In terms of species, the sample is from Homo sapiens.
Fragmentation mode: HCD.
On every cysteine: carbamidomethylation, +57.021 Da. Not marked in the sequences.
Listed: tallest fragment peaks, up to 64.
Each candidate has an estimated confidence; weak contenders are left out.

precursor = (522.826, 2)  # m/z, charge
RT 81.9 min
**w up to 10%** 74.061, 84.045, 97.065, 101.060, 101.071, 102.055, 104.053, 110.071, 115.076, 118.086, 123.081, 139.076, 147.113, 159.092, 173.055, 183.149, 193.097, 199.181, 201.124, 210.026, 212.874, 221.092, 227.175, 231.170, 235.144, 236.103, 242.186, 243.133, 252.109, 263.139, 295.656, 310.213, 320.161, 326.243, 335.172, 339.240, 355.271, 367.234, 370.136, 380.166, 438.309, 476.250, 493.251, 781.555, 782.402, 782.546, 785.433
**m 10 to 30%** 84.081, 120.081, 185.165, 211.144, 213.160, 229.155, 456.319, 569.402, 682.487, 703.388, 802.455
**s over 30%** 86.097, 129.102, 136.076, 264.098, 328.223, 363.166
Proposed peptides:
1. [+43.0058]-GYVIIKPLV (confidence 99%)
Elemental formula: C51H85N11O12 | Neutral mass: 1043.637 Da | Stretches of unproven order: G1-Y2
Peak assignments:
84.081,imm(K-17)
86.097,imm(L/I)
118.086,y1
136.076,imm(Y)
183.149,PL-28 internal
199.181,II-28 internal
211.144,PL internal
213.160,y2-18
227.175,II internal
231.170,y2
235.144,YV-28 internal
236.103,a2
242.186,IK internal
263.139,YV internal
264.098,b2
310.213,y3-18
326.243,VII internal
328.223,y3
335.172,a3
339.240,IKP internal
355.271,IIK internal
363.166,b3
438.309,y4-18
456.319,y4
476.250,b4
569.402,y5
682.487,y6
781.555,y7